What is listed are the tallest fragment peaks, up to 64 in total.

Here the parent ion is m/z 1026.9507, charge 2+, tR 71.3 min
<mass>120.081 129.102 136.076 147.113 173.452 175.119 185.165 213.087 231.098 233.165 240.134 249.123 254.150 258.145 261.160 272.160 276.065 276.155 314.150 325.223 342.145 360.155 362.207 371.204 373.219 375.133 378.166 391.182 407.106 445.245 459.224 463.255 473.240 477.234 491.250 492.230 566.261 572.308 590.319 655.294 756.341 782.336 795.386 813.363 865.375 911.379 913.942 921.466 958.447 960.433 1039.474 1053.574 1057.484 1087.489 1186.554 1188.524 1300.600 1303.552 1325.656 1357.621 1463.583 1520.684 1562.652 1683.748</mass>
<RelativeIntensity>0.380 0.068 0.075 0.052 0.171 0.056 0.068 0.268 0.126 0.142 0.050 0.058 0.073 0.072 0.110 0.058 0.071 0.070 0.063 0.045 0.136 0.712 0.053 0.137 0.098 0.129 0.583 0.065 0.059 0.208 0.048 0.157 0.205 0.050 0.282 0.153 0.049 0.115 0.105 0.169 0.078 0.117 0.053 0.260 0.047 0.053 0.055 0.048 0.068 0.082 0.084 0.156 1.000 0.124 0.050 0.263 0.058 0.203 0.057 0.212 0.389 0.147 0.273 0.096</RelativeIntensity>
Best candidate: ETFIVC(cam)DMPFGTYTDEK
Reliability: confident
Monoisotopic mass: 2051.8856 Da
Mass error: +0.6 ppm
Protein's organism: Sulfurospirillum multivorans
What each peak is:
m/z 120.081: Imm-F
m/z 129.102: y1-18
m/z 136.076: Imm-Y
m/z 147.113: y1
m/z 213.087: b2-18
m/z 231.098: b2
m/z 233.165: int. FI-28
m/z 249.123: int. TF
m/z 258.145: y2-18
m/z 261.160: int. FI
m/z 276.065: int. C(cam)D
m/z 276.155: y2
m/z 360.155: b3-18
m/z 362.207: int. TFI
m/z 375.133: int. VC(cam)D
m/z 378.166: b3
m/z 391.182: y3
m/z 407.106: int. C(cam)DM
m/z 463.255: a4
m/z 473.240: b4-18
m/z 491.250: b4
m/z 492.230: y4
m/z 566.261: int. PFGTY
m/z 572.308: b5-18
m/z 590.319: b5
m/z 655.294: y5
m/z 756.341: y6
m/z 813.363: y7
m/z 865.375: b7
m/z 960.433: y8
m/z 1039.474: y9-18
m/z 1057.484: y9
m/z 1188.524: y10
m/z 1303.552: y11
m/z 1463.583: y12
m/z 1562.652: y13
Likely also present: IGTVYYGNVEYYMQPTR/2 at m/z 1027.49, with y1 175.119, b3 272.160, y3 373.219, y6 795.386, y7 958.447, y8 1087.489, y9 1186.554, y10 1300.600, y11 1357.621, y12 1520.684, y13 1683.748

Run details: Organisms in this study: Sulfurospirillum multivorans and Sulfurospirillum cavolei NBRC 109482. Recorded for this sample: material: cells; extract: crude extract, short SDS gel cleanup. Protease used: trypsin. Measured on Orbitrap Fusion (HCD).